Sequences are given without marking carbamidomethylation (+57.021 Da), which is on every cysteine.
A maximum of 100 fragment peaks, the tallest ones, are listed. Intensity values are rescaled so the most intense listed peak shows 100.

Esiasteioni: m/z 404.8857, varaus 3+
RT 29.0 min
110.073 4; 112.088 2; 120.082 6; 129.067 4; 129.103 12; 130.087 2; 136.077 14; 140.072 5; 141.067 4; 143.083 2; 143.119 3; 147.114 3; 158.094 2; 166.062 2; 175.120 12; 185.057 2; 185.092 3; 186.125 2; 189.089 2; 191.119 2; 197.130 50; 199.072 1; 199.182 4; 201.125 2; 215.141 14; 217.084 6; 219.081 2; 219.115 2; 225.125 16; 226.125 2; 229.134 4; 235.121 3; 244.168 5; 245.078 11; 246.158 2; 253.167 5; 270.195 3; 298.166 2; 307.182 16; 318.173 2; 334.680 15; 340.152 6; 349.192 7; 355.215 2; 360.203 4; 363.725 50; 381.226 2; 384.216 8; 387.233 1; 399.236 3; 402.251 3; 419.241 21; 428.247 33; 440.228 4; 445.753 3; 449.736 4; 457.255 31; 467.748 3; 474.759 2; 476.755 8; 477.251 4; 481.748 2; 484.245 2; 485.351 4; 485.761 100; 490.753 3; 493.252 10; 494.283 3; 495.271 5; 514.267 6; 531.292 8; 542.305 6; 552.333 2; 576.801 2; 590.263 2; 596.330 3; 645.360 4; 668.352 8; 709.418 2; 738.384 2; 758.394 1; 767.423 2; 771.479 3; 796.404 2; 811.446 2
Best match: ELDELRPGQR
Probability: 99%
Mods: none
Theoretical neutral mass: 1211.6258 Da
Explained intensity: 58%
Backbone bonds with an ion: 8 of 9
Species: Homo sapiens
Precursor neutral mass: 1211.635 Da
Residues whose order the peaks leave open: G8-Q9
Explained peaks: immonium R-NH3 112.088, y1-NH3 158.094, y1 175.120, a2 215.141, DE-CO internal 217.084, b2-H2O 225.125, y4^2 229.134, DE internal 245.078, LR internal 270.195, y5^2 307.182, b3-H2O 340.152, y6-NH3^2 355.215, y3 360.203, y6^2 363.725, ELR-H2O internal 381.226, ELR internal 399.236, y7-H2O^2 419.241, y7^2 428.247, y4-NH3 440.228, y4 457.255, y8-H2O^2 476.755, y8-NH3^2 477.251, y8^2 485.761, DELR internal 514.267, y9^2 542.305, y5-NH3 596.330, y6-NH3 709.418, b6-H2O 738.384

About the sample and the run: Taxon: Homo sapiens. The spectra were recorded with HCD fragmentation.